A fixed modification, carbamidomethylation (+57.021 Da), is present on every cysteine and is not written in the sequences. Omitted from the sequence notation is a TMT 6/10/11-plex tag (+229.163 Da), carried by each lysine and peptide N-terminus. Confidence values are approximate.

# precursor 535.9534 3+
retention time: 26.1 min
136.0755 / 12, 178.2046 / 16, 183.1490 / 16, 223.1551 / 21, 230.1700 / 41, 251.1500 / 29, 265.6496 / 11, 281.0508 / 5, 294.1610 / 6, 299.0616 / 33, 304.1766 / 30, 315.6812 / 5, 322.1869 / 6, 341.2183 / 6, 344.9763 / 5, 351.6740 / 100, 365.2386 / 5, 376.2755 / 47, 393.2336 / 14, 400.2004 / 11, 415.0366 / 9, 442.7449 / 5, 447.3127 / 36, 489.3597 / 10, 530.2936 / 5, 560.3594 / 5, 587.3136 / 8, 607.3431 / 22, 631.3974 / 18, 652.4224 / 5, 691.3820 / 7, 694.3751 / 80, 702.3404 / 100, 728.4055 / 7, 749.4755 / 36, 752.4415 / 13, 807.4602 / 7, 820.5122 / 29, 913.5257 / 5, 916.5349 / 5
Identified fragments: [(376.2755, "y1"), (447.3127, "y2"), (607.3431, "y3"), (304.1766, "y3++"), (694.3751, "y4"), (807.4602, "y5"), (393.2336, "b1"), (530.2936, "b2"), (265.6496, "b2++"), (587.3136, "b3"), (294.1610, "b3++"), (702.3404, "b4"), (351.6740, "b4++"), (400.2004, "b5++"), (365.2386, "a1"), (136.0755, "Y immonium"), (230.1700, "tag ion")]
Rank 1: YHGDPISCAK
Estimated probability: 0.99
Monoisotopic mass: 1604.8387 Da
Precursor mass error: -0.2 ppm
Intensity explained: 64%
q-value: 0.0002

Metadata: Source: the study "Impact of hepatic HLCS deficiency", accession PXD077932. This sample is of Mus musculus origin. Sample conditions: run type: fraction series; material: liver; genotype: Hlcs floxed; time: 24 h fasted; tmt mix: eGFP-injected control and iCre-injected Hlcs liver knockout; fraction: 2. Digestion enzyme: trypsin. Instrument and fragmentation method: Orbitrap Fusion Lumos, HCD.